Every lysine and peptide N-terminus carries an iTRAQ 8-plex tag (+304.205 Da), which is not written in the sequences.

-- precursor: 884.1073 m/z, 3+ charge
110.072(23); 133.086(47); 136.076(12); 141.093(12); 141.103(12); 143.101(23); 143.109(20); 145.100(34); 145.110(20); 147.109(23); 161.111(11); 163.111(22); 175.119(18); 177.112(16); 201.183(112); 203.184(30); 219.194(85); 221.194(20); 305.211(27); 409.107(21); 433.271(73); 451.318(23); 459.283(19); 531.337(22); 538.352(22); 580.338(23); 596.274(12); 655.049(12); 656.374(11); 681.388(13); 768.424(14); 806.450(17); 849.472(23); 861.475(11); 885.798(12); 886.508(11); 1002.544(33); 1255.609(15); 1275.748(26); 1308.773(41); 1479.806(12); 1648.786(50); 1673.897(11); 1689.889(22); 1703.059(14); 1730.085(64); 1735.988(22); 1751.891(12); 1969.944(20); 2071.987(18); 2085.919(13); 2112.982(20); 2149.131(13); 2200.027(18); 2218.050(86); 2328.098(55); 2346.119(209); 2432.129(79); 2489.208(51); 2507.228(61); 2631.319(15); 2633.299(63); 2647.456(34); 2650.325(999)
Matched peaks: 136.08 imm(Y); 305.21 intact tag; 433.27 b_1; 451.32 y_1; 538.35 y_2; 580.34 b_2; 681.39 b_3; 768.42 b_4; 1002.54 y_6; 1648.79 b_12; 1969.94 y_15; 2112.98 b_16; 2200.03 b_17; 2218.05 y_17; 2650.33 precursor
Interpretation: QFTSSTSYNRGDSTFESK [90%]
PTMs: only the fixed ones | Calculated mass: 2649.3132 Da | Error: -4.9 ppm | Bonds covered: 7 of 17 | Source protein: Fibrinogen alpha chain (FGA, P02671) | Position in protein: 582-599 | Organism: Homo sapiens | Precursor neutral mass: 2649.300 Da | Residues whose order the peaks leave open: S5-D12, S13-E16

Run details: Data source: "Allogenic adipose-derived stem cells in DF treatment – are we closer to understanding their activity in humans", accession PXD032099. Organism: Homo sapiens. The protein sample was treated with trypsin for digestion. MS/MS acquired on Q Exactive. Fragment m/z values are singly charged equivalents where a charge could be assigned, and as recorded otherwise.